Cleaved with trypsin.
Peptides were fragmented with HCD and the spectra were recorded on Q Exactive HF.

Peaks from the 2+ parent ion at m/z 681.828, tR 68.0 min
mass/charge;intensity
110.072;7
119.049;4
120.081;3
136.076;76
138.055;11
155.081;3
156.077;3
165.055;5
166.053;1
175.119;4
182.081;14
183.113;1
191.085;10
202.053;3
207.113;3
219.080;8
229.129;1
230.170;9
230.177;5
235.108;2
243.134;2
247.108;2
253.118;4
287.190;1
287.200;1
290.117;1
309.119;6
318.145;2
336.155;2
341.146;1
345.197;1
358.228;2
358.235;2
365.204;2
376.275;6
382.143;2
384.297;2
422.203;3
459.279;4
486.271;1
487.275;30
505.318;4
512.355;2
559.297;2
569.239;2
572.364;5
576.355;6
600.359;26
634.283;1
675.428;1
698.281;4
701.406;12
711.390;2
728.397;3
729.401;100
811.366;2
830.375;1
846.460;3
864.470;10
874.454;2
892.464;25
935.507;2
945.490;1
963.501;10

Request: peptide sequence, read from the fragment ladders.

The precursor's neutral mass is 1361.641 Da, given m/z 681.828 and charge 2+.

b series (read from the N-terminus; start 1.007, a proton):
b1 287.190: +286.183 = G with the terminal +229.16
b2 358.228: +71.038 = A
b3 487.275: +129.047 = E
b4 600.359: +113.084 = L/I
b5 729.401: +129.042 = E
b6 892.464: +163.063 = Y
b7 963.501: +71.037 = A
Gap from the last b ion to MH+ - H2O: 381.14 = residues not identified by this step

The steps fix [TMT6plex]-GAELEYA{381.14}, where a mass stands for residues that they leave open. Leu and Ile weigh the same, so both are written L.

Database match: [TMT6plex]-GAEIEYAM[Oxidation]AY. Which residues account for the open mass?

381.14 Da is M[Oxidation]AY, whose residues add up to 381.136.
Whole peptide: calculated 1361.638 Da, measured 1361.641.

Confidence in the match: secure, 99%
What each peak is: 182.081 is y1, 253.118 is y2, 287.190 is b1, 358.228 is b2, 487.275 is b3, 600.359 is b4, 729.401 is b5, 892.464 is b6, 963.501 is b7, 235.108 is y2-H2O, 336.155 is y3-CH4SO, 382.143 is y3-H2O, 711.390 is b5-H2O, 874.454 is b6-H2O, 945.490 is b7-H2O, 459.279 is a3, 572.364 is a4, 701.406 is a5, 864.470 is a6, 935.507 is a7, 191.085 is internal AM[Oxidation]-CO, 219.080 is internal AM[Oxidation], 243.134 is internal EI, 290.117 is internal AM[Oxidation]A, 136.076 is imm(Y), 230.170 is whole tag